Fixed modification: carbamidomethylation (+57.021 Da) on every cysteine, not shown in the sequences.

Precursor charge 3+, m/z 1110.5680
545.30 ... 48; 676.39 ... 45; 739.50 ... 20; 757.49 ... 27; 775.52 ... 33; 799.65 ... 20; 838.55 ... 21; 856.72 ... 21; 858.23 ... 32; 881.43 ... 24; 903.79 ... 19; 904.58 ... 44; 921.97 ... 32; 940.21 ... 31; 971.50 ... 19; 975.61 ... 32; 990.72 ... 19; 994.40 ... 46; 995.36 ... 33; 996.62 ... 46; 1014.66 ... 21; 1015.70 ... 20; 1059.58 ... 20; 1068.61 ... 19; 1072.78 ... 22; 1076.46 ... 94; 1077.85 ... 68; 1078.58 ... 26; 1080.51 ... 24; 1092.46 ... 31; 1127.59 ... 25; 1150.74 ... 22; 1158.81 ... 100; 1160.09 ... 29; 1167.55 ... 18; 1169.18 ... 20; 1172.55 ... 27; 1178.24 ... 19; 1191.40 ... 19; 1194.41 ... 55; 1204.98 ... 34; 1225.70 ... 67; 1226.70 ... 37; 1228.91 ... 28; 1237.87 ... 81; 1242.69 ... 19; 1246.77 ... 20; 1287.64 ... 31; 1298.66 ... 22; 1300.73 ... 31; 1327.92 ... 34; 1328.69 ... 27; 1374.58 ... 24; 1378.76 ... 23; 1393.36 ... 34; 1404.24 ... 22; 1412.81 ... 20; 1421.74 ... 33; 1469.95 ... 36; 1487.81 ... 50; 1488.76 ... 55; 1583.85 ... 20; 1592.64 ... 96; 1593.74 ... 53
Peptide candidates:
  VSEGTIAVVSAGTSDIPVAEEAAVTAEVMGNQVK, probability 90%
PTMs: none
Intensity explained: 56%
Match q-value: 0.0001
Residues whose order the peaks leave open: V1-V8, G12-T13, S14-D15, P17-A22, A23-V24, N31-V33
Peaks accounted for: y23^2+ = 1158.81; b33^2+ = 1592.64; y10 = 1076.46; y25^2+ = 1237.87; y24^2+ = 1194.41; b16 M+1 = 1488.76; b16 = 1487.81; y5 = 545.30; b11-H2O = 996.62; y6 = 676.39; y8 = 904.58; b28^2+ = 1327.92; b29^2+ = 1393.36; y7 = 775.52; b30^2+ = 1421.74; y18^2+ = 921.97; y9 = 975.61; y26^2+ = 1287.64; b13 = 1172.55; b8 = 757.49; b24^2+ = 1127.59; b15 = 1374.58; b11 = 1014.66; b9-H2O = 838.55; b9 = 856.72; y12 = 1246.77; b8-H2O = 739.50; y10-NH3 = 1059.58; b25-H2O^2+ = 1169.18; b30-H2O^2+ = 1412.81; b25^2+ = 1178.24

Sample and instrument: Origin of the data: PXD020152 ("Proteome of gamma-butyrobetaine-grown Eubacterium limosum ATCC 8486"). Material from Eubacterium limosum was analysed. Digestion: trypsin. Acquisition was done on Orbitrap Fusion. Expect fragment mass errors of up to 0.5 m/z.